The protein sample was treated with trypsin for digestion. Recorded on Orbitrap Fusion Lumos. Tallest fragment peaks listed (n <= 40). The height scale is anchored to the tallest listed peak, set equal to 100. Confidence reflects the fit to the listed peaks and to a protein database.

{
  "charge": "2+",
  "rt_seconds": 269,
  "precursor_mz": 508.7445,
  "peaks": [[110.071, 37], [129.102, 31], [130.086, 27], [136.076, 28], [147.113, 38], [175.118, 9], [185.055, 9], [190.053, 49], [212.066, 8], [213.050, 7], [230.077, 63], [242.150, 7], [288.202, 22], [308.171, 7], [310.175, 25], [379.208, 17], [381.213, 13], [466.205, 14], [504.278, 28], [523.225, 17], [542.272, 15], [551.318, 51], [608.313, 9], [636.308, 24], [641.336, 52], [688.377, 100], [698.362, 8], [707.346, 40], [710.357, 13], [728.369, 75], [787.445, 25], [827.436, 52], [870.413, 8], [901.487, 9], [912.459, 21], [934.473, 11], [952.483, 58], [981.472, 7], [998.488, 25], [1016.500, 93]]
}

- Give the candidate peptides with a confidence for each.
    [+42.0106]-M[+15.9949]VSHSELR | 99%

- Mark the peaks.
  imm. H 110.07, y1 175.12, b1 190.05, y2 288.20, y4 504.28, y5 641.34, y6-H2O 710.36, y6 728.37, y7 827.44